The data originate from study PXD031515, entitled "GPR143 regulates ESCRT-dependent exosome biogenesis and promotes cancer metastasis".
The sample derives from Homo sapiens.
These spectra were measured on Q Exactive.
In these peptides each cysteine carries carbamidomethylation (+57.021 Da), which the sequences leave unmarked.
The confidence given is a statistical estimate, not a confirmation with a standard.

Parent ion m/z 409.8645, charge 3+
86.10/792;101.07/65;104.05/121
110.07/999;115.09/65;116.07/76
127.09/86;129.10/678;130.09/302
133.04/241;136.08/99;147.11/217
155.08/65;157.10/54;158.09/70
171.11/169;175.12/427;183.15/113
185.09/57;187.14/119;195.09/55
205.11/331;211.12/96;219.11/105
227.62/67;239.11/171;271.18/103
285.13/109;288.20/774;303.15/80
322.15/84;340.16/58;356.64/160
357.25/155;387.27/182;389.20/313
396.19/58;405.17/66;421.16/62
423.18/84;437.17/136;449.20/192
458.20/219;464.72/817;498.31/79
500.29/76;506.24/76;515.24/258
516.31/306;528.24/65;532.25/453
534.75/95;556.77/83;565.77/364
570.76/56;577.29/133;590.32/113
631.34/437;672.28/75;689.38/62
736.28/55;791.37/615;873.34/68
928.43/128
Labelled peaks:
110.07  imm H
464.72  y7++
86.10  imm L/I
288.20  y2
791.37  y6
631.34  y5
175.12  y1
565.77  y9++
516.31  y4
515.24  y8++
133.04  imm C(cam)
387.27  y3
239.11  int. TH
171.11  a2
356.64  b6++
928.43  y7
219.11  b4++
271.18  y2-NH3
211.12  int. TH-CO
322.15  int. TTH-H2O
556.77  y9-H2O++
498.31  y4-H2O
506.24  y8-H2O++
158.09  y1-NH3
421.16  b7++
340.16  int. TTH
396.19  y6++
First choice: PTTHCDEVLR (almost certain, 99%)
Mass error: +0.2 ppm
Species: Homo sapiens
Observed mass: 1226.572 Da